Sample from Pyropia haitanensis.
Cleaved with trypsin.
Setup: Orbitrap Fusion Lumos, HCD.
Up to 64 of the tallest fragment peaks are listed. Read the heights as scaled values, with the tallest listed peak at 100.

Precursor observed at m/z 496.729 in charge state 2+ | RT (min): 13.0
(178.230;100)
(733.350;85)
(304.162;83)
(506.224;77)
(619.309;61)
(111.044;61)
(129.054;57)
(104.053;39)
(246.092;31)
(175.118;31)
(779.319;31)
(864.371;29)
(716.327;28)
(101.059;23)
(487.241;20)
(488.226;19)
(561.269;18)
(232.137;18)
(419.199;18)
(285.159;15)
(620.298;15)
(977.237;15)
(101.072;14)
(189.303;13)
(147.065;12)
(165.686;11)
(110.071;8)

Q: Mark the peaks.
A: 175.12 y1 +R, 304.16 y2 +E, 506.22 y4 +SD, 619.31 y5 +L, 733.35 y6 +N, 487.24 b5, 716.33 y6-NH3, 101.07 a2, 246.09 internal MN, 104.05 Imm-M

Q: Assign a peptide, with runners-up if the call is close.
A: GAMNLSDER (0.99)

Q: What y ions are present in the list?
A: y1, y2, y4, y5 and y6.